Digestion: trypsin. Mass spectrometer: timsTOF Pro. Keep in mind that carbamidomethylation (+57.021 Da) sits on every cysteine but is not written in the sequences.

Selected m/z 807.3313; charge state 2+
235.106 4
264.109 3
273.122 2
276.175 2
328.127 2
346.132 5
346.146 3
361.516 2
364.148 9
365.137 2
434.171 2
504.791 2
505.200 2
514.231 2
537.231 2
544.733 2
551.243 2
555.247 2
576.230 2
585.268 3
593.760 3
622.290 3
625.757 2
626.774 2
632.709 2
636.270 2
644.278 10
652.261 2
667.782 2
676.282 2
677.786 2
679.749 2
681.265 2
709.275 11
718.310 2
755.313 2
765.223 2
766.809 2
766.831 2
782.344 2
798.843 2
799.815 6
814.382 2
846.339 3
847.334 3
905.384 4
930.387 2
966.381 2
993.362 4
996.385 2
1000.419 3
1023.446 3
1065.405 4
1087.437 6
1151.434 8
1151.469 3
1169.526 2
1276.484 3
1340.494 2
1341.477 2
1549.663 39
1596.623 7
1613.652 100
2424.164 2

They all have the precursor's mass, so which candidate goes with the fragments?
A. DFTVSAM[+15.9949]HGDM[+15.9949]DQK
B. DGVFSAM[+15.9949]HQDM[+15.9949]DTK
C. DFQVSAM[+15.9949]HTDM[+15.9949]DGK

Answer: A
Compare the matched b and y ions: 11 for A, 0 for B and 2 for C.

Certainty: high
Fragment matches: a2 = 235.106, b3-H2O = 346.146, b3 = 364.148, y4 = 537.231, y10++ = 576.230, y11-CH4SO++ = 593.760, y11++ = 625.757, y12-CH4SO++ = 644.278, y5 = 652.261, y12-NH3++ = 667.782, y12++ = 676.282, y6 = 709.275, y7-CH4SO = 782.344, y7 = 846.339, b8 = 905.384, y8 = 993.362, y10-CH4SO = 1087.437, y10 = 1151.434, p = 1613.652